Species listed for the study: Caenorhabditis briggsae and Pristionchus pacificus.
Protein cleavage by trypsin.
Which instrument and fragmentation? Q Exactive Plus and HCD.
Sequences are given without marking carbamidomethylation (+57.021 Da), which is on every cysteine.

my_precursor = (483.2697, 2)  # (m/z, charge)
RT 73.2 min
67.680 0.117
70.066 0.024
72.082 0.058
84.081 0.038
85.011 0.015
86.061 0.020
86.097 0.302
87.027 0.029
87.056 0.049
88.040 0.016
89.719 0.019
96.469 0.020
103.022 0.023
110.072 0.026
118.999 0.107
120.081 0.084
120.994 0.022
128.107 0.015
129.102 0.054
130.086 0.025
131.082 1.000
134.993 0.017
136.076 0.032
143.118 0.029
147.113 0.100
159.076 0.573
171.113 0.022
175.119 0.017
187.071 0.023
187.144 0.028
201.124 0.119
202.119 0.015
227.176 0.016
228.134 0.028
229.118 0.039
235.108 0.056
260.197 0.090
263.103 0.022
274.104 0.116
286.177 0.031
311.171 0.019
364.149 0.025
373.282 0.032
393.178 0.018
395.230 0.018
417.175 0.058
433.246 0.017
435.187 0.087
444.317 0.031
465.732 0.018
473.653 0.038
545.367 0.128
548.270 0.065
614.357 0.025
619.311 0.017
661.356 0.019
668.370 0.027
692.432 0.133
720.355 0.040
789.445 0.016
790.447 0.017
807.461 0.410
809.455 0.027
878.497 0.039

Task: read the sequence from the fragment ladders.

Precursor neutral mass is 964.525 Da (m/z 483.2697, charge state 2+).

y ladder from the C-terminus, baseline water + proton = 19.018:
y1 147.113: +128.095 = K
y2 260.197: +113.084 = L/I
y3 373.282: +113.085 = L/I
y4 444.317: +71.035 = A
y5 545.367: +101.050 = T
y6 692.432: +147.065 = F
y7 807.461: +115.029 = D
y8 878.497: +71.036 = A
From: last y ion; to: whole peptide (MH+); difference: 87.04 = S

We read the b series from the N-terminus, starting from a proton (1.007):
b2 159.076: +158.069 = a gap, perhaps A + S, or G + T
b3 274.104: +115.028 = D

Peptide matched to the spectrum: SADFTAIIK, computed mass 964.523 Da. The masses do not tell L from I, so that choice is not read from the ladders.

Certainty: 99%
Ion assignments: [(147.113, "y1"), (260.197, "y2"), (373.282, "y3"), (444.317, "y4"), (545.367, "y5"), (692.432, "y6"), (807.461, "y7"), (878.497, "y8"), (159.076, "b2"), (274.104, "b3"), (129.102, "y1-H2O"), (130.086, "y1-NH3"), (789.445, "y7-H2O"), (395.230, "y7-H2O²⁺"), (131.082, "a2"), (187.071, "internal AD"), (227.176, "internal II"), (235.108, "internal DF-CO"), (263.103, "internal DF"), (286.177, "internal TAI"), (364.149, "internal DFT"), (433.246, "internal FTAI"), (435.187, "internal ADFT"), (84.081, "imm. K-NH3"), (86.097, "imm. L/I"), (88.040, "imm. D"), (120.081, "imm. F")]